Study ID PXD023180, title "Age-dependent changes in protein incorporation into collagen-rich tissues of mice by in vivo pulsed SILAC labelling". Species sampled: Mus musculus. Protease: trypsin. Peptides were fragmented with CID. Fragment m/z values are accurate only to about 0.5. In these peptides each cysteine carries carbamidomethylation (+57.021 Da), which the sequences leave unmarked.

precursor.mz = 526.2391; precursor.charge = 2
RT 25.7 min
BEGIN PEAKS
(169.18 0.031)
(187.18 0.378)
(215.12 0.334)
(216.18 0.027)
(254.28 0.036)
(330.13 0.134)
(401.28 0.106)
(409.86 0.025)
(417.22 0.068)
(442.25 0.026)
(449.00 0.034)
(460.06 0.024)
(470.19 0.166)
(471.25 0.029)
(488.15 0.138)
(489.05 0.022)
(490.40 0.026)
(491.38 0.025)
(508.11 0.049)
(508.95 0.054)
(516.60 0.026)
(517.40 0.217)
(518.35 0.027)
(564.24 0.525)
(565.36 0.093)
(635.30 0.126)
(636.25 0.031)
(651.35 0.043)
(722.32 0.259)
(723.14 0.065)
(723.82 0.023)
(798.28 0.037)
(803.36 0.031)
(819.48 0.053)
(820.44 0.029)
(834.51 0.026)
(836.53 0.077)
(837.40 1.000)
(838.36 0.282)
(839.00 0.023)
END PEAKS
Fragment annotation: a2 = 187.18; b2 = 215.12; y2 = 254.28; b3 = 330.13; y3 = 401.28; b4 = 417.22; b5-H2O = 470.19; b5-H2O M+1 = 471.25; b5 = 488.15; b5 M+1 = 489.05; precursor-H2O^2 = 517.40; y4 = 564.24; y4 M+1 = 565.36; y5 = 635.30; y5 M+1 = 636.25; b6 = 651.35; y6 = 722.32; y6 M+1 = 723.14; b7 = 798.28; y7 = 837.40; y7 M+1 = 838.36
Candidate: DVDSAYM[Oxidation]TK[Label:13C(6)]
Reliability: 0.99
PTMs: oxidation on M7 and a heavy SILAC label on K9; Formula: C37[13C]6H68N10O18S; Calculated mass: 1050.4635 Da; Share of listed intensity explained: 87%; Bonds covered: 6 of 8; Source protein: Keratin, type II cytoskeletal 1 (Krt1, P04104); Protein's organism: Mus musculus; Precursor neutral mass: 1050.464 Da; Order not shown by the fragments: D1-V2, T8-K9